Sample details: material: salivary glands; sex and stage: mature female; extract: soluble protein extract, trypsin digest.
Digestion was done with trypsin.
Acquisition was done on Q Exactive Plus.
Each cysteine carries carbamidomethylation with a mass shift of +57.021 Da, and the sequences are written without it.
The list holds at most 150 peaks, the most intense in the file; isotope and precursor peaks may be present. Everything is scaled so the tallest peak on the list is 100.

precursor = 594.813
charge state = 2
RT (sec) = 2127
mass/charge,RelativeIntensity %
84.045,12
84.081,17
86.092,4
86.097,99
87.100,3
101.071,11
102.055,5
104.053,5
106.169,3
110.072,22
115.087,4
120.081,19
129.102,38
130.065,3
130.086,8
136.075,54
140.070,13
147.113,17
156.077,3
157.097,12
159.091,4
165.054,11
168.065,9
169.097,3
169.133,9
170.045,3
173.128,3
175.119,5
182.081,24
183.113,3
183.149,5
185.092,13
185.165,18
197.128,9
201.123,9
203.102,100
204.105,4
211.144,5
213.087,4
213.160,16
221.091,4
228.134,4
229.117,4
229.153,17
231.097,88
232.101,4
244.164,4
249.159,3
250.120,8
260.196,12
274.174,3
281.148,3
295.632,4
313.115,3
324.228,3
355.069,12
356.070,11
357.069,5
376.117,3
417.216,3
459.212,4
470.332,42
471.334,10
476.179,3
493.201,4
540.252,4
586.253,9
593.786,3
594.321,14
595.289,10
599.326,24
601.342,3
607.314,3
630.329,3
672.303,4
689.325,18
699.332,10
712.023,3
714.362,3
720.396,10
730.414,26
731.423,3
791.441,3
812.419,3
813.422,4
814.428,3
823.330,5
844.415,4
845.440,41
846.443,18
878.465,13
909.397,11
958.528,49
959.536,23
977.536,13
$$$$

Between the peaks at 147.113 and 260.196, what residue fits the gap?
Gap of 113.083 observed, consistent with residue mass 113.084 for leucine or isoleucine (L/I).

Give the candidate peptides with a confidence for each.
  TELDMEPIIK (0.99)

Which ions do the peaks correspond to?
84.05	E-H2O immonium
84.08	K-NH3 immonium
86.10	L/I immonium
87.10	L/I immonium 13C
102.06	E immonium
104.05	M immonium
129.10	y1-H2O
130.09	y1-NH3
147.11	y1
183.15	int PI-CO
201.12	int LD-CO
203.10	a2
204.11	a2 13C
211.14	int PI
213.09	b2-H2O
229.12	int LD
231.10	b2
232.10	b2 13C
260.20	y2
324.23	int PII
376.12	int DME
459.21	b4
470.33	y4
471.33	y4 13C
730.41	y6
731.42	y6 13C
845.44	y7
846.44	y7 13C
958.53	y8
959.54	y8 13C

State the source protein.
mannose-6-phosphate isomerase (NEZAVI_LOCUS9194, A0A9P0HD94), residues 186 to 195.

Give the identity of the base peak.
m/z: 203.102 | Ion: a2 | Description: the first 2 residues (TE), charge 1+, minus CO

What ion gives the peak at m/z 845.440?
It is y7 at m/z 845.440: the last 7 residues (DMEPIIK), charge 1+.